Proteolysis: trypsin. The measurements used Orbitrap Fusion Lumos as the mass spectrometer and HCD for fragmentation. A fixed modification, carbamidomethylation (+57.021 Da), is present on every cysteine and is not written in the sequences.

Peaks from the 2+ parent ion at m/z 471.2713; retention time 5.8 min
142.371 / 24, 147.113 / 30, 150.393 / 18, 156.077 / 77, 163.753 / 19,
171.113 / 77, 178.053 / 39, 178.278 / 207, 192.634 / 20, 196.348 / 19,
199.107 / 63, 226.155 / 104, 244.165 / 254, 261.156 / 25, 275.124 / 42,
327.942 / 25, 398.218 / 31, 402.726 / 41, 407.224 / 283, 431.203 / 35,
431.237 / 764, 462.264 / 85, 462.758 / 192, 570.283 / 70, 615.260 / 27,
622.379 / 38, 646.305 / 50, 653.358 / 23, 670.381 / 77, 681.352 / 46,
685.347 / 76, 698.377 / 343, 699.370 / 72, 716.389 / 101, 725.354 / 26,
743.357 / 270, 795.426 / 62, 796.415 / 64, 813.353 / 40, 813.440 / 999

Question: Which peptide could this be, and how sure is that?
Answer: KPQRGMPK
Posterior probability: 0.90

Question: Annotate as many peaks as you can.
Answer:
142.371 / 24 [unknown], 147.113 / 30 [y1+], 150.393 / 18 [unknown], 156.077 / 77 [unknown], 163.753 / 19 [unknown],
171.113 / 77 [unknown], 178.053 / 39 [unknown], 178.278 / 207 [unknown], 192.634 / 20 [unknown], 196.348 / 19 [unknown],
199.107 / 63 [unknown], 226.155 / 104 [b2+], 244.165 / 254 [y2+], 261.156 / 25 [unknown], 275.124 / 42 [unknown],
327.942 / 25 [unknown], 398.218 / 31 [b7++], 402.726 / 41 [unknown], 407.224 / 283 [y7++], 431.203 / 35 [unknown],
431.237 / 764 [unknown], 462.264 / 85 [prec-H2O++], 462.758 / 192 [prec-NH3++], 570.283 / 70 [int(PQRGM)], 615.260 / 27 [unknown],
622.379 / 38 [unknown], 646.305 / 50 [unknown], 653.358 / 23 [unknown], 670.381 / 77 [a6+], 681.352 / 46 [b6-NH3+],
685.347 / 76 [unknown], 698.377 / 343 [b6+], 699.370 / 72 [unknown], 716.389 / 101 [y6+], 725.354 / 26 [unknown],
743.357 / 270 [unknown], 795.426 / 62 [b7+], 796.415 / 64 [y7-NH3+], 813.353 / 40 [unknown], 813.440 / 999 [y7+]

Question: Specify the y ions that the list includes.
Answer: y1, y2, y6 and y7.